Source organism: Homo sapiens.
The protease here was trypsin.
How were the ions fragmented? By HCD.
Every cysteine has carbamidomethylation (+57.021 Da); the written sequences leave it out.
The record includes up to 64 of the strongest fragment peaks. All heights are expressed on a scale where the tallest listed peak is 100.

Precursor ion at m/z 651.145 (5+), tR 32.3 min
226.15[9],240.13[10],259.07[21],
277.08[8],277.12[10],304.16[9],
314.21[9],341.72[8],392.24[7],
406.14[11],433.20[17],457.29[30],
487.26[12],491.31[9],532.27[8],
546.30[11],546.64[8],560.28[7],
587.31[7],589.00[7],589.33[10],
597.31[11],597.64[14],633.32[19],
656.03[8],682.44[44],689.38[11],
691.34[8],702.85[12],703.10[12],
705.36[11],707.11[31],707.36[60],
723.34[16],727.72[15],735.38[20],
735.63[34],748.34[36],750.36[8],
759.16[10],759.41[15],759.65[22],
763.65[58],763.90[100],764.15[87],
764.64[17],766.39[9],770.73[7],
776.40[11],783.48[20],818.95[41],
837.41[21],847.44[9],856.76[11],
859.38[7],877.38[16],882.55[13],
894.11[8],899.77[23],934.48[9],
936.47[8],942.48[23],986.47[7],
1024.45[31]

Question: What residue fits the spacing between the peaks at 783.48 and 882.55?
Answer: They sit 99.07 apart, and that matches valine (V) (residue mass 99.07).

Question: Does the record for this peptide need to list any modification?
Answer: None to report.

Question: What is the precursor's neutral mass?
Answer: Computed: 3250.689 Da. Method: (m/z − 1.00728) × 5.

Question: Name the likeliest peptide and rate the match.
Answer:
1) TVIIKEEEEDTAEKPGKEEDVVTPKPGKR: 99%

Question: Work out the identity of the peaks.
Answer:
  314.21 b3+
  341.72 y6++
  392.24 y7++
  457.29 y4+
  491.31 y9++
  546.30 y15+++
  589.00 y16+++
  633.32 b17+++
  682.44 y6+
  689.38 y19+++
  727.72 y20+++
  770.73 y21+++
  783.48 y7+
  818.95 y15++
  856.76 y23+++
  882.55 y8+
  899.77 y24+++
  942.48 y25+++

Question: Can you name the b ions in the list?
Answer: b3 and b17.

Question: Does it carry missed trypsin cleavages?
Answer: The count is 3, after K5, K17 and K28.